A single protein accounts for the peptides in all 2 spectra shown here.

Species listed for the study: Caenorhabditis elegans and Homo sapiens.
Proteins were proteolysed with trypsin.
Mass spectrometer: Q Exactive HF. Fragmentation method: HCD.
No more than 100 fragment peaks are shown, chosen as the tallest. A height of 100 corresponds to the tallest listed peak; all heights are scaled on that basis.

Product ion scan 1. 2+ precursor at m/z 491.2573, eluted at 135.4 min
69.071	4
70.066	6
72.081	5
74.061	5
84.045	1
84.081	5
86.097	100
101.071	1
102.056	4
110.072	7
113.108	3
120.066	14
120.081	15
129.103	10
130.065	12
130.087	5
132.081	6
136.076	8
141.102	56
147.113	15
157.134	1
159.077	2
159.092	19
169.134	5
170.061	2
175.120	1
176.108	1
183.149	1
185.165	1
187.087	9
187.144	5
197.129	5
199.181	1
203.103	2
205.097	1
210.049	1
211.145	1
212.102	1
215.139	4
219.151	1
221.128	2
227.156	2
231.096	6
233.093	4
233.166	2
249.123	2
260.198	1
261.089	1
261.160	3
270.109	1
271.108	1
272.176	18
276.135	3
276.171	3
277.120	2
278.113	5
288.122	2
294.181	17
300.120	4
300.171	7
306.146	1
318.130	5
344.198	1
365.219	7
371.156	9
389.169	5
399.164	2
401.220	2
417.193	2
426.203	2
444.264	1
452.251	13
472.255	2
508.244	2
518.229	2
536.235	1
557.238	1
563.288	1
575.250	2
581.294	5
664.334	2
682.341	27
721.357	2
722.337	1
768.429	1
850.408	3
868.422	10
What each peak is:
- 147.11: y1
- 294.18: y2
- 365.22: y3
- 452.25: y4
- 581.29: y5
- 682.34: y6
- 868.42: y7
- 300.17: b2
- 401.22: b3
- 129.10: y1-H2O
- 130.09: y1-NH3
- 276.17: y2-H2O
- 563.29: y5-H2O
- 664.33: y6-H2O
- 850.41: y7-H2O
- 426.20: y7-NH3²⁺
- 272.18: a2
- 159.08: int(SA)
- 203.10: int(TE-CO)
- 231.10: int(TE)
- 270.11: int(ESA-H2O)
- 288.12: int(ESA)
- 300.12: int(TES-H2O)
- 306.15: int(SAF)
- 318.13: int(TES)
- 389.17: int(TESA)
- 74.06: imm(T)
- 84.05: imm(E-H2O)
- 84.08: imm(K-NH3)
- 86.10: imm(L/I)
- 102.06: imm(E)
- 120.08: imm(F)
- 159.09: imm(W)
Proposed peptide: IWTESAFK, probability 99%

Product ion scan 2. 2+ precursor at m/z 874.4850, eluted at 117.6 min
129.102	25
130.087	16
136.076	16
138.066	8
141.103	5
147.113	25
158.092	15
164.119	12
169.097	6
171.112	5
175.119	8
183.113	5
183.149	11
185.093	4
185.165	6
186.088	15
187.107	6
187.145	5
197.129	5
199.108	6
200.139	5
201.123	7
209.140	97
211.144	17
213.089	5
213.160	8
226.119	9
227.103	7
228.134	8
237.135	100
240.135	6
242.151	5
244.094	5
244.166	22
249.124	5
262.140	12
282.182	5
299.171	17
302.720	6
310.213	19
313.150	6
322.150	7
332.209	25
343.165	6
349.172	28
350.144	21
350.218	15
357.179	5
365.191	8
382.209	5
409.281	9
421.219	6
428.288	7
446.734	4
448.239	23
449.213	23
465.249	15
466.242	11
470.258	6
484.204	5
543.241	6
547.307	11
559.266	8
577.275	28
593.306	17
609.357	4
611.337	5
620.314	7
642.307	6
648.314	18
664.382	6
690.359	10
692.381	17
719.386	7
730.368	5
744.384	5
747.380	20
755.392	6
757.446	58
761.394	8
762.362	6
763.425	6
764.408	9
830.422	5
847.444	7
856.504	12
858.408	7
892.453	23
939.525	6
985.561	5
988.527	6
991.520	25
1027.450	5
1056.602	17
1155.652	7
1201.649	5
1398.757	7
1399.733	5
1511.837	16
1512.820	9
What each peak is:
- 147.11: y1
- 262.14: y2
- 349.17: y3
- 448.24: y4
- 547.31: y5
- 757.45: y7
- 856.50: y8
- 985.56: y9
- 1056.60: y10
- 1155.65: y11
- 1398.76: y13
- 1511.84: y14
- 237.14: b2
- 350.22: b3
- 465.25: b4
- 593.31: b5
- 692.38: b6
- 892.45: b8
- 446.73: b8²⁺
- 991.52: b9
- 1201.65: b11
- 129.10: y1-H2O
- 130.09: y1-NH3
- 332.21: b3-H2O
- 209.14: a2
- 664.38: a6
- 169.10: int(VS-H2O)
- 171.11: int(VA)
- 183.15: int(PL-CO)
- 185.17: int(VI-CO)
- 187.11: int(VS)
- 197.13: int(VP)
- 200.14: int(QV-CO)
- 211.14: int(PL)
- 213.16: int(VI)
- 228.13: int(QV)
- 244.09: int(DQ)
- 299.17: int(QVA)
- 310.21: int(VPL)
- 357.18: int(IDQ)
- 409.28: int(VPLV)
- 611.34: int(PLVVSD)
Proposed peptide: HVIDQVAEVPLVVSDK, probability 99%

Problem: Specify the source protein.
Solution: Large ribosomal subunit protein uL4 (rpl-4, O02056, Caenorhabditis elegans).

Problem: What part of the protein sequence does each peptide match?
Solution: HVIDQVAEVPLVVSDK (141-156), IWTESAFK (250-257).

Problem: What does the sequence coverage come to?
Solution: Residue count: 24 covered of 345 total (7%).